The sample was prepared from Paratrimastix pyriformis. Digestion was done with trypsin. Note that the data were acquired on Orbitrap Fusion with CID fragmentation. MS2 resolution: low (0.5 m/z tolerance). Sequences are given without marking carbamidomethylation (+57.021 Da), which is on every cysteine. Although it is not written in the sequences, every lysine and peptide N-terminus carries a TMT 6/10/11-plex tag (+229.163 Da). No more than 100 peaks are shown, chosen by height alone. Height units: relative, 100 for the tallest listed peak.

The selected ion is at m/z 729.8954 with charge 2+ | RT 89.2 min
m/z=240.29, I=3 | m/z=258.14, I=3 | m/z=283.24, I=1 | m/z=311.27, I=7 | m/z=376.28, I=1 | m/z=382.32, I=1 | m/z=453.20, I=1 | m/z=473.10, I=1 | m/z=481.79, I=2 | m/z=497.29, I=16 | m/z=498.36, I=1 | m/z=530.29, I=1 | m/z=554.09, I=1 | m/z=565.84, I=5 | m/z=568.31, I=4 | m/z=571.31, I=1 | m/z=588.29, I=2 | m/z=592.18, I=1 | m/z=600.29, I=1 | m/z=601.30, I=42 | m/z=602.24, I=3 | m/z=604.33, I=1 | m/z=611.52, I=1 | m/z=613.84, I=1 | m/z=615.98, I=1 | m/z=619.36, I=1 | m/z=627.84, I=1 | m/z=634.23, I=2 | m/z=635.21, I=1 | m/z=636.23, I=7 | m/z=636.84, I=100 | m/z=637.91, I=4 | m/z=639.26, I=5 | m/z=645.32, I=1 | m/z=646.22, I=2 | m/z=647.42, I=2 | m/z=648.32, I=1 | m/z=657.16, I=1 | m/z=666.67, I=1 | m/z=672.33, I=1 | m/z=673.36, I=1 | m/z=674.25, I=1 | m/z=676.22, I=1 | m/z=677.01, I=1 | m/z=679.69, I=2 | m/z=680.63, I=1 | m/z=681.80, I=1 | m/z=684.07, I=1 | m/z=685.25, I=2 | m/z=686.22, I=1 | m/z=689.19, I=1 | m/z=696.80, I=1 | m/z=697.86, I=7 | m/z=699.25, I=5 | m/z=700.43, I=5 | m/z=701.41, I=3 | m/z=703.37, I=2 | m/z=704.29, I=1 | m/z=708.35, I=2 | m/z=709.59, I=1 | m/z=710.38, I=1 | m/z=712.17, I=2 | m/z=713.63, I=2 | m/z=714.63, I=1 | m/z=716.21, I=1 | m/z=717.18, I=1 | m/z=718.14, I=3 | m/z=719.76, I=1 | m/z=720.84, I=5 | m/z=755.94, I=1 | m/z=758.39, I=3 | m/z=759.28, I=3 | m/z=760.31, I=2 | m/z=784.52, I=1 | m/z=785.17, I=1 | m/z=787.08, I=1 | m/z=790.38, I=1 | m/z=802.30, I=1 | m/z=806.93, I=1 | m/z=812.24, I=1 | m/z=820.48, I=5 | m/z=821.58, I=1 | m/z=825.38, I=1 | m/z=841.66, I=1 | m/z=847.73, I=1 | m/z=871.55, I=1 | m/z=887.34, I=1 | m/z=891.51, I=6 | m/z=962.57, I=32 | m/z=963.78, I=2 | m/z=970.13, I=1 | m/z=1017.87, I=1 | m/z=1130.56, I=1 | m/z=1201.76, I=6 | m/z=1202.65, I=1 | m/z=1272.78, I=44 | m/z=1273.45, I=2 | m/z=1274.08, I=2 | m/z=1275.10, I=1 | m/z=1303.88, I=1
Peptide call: M(ox)ASVSVAAPAAAPA
Estimated probability: 99%
Chemical formula: C60[13C]4H108N15[15N]O20S | Monoisotopic mass: 1457.7751 Da | Intensity explained: 34% | Organism: Paratrimastix pyriformis | Observed mass: 1457.776 Da
Assignments:
* 258.14 = y3
* 311.27 = y4-H2O
* 497.29 = y6
* 498.36 = y6+i
* 568.31 = y7
* 634.23 = b4
* 639.26 = y8
* 720.84 = precursor-H2O^2
* 820.48 = b6
* 821.58 = b6+i
* 891.51 = b7
* 962.57 = b8
* 1201.76 = b11
* 1202.65 = b11+i
* 1272.78 = b12